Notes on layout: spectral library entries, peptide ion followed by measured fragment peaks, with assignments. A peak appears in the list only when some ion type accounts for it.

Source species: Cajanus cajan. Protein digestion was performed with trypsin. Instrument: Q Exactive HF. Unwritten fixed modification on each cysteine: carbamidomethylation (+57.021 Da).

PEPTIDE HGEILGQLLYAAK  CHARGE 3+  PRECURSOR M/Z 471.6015
130.086, 7% [y1-NH3+];
136.075, 25% [immonium Y];
147.113, 25% [y1+];
167.092, 4% [a2+];
186.087, 8% [int. GQ];
195.087, 24% [b2+];
199.181, 7% [int. IL-CO];
201.124, 17% [y2-NH3+];
218.150, 30% [y2+];
227.175, 6% [int. IL];
235.108, 7% [int. YA];
242.150, 4% [int. QL];
249.160, 14% [int. LY-CO];
277.154, 12% [int. LY];
289.187, 32% [y3+];
299.171, 4% [int. LGQ];
306.120, 33% [b3-H2O+];
324.130, 64% [b3+];
348.192, 14% [int. LYA];
409.220, 29% [a4+];
419.203, 4% [b4-H2O+];
437.214, 100% [b4+];
452.249, 53% [y4+];
522.306, 12% [a5+];
550.298, 42% [b5+];
565.334, 55% [y5+];
589.308, 4% [b6-H2O+];
607.320, 14% [b6+];
678.416, 32% [y6+];
735.379, 40% [b7+];
789.450, 4% [y7-NH3+];
846.471, 5% [y8-NH3+];
848.460, 5% [b8+];
863.496, 5% [y8+]
Estimated confidence: firm, 99%

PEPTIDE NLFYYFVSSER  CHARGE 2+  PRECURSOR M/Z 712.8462
136.076, 18% [immonium Y];
175.119, 19% [y1+];
200.139, 100% [a2+];
211.108, 3% [b2-NH3+];
228.134, 51% [b2+];
233.166, 4% [int. LF-CO];
261.160, 2% [int. LF];
283.144, 16% [int. FY-CO];
299.139, 3% [int. YY-CO];
311.140, 7% [int. FY];
327.133, 3% [int. YY];
357.192, 8% [b3-H2O+];
358.176, 7% [b3-NH3+];
375.202, 37% [b3+];
391.194, 8% [y3+];
461.199, 3% [y4-NH3+];
474.203, 9% [int. FYY];
478.226, 17% [y4+];
521.243, 2% [b4-NH3+];
538.266, 2% [b4+];
577.295, 16% [y5+];
707.341, 2% [y6-NH3+];
724.363, 39% [y6+];
887.426, 67% [y7+];
1050.485, 75% [y8+];
1197.558, 72% [y9+]
Estimated confidence: firm, 99%